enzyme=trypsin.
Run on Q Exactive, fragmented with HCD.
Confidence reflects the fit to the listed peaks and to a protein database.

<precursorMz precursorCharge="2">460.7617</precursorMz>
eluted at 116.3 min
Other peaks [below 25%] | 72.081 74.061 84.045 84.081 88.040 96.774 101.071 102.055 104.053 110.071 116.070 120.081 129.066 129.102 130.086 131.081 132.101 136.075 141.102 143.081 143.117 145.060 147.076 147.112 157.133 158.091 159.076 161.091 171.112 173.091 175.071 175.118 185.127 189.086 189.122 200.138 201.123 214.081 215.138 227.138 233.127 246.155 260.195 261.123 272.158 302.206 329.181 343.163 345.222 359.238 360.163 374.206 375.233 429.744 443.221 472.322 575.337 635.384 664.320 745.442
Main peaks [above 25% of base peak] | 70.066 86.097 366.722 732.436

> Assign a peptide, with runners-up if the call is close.
* TSPYLLAR: secure, 99%

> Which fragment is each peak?
70.066 imm(P); 74.061 a1; 86.097 imm(L/I); 136.075 imm(Y); 157.133 internal LA-CO; 158.091 y1-NH3; 161.091 a2; 175.118 y1; 185.127 internal LA; 189.086 b2; 233.127 internal PY-CO; 246.155 y2; 261.123 internal PY; 359.238 y3; 366.722 y6 2+; 374.206 internal PYL; 472.322 y4; 635.384 y5; 732.436 y6

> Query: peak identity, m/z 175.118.
The m/z 175.118 peak is y1, meaning the last residue (R), charge 1+.

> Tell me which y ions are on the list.
y1, y2, y3, y4, y5 and y6.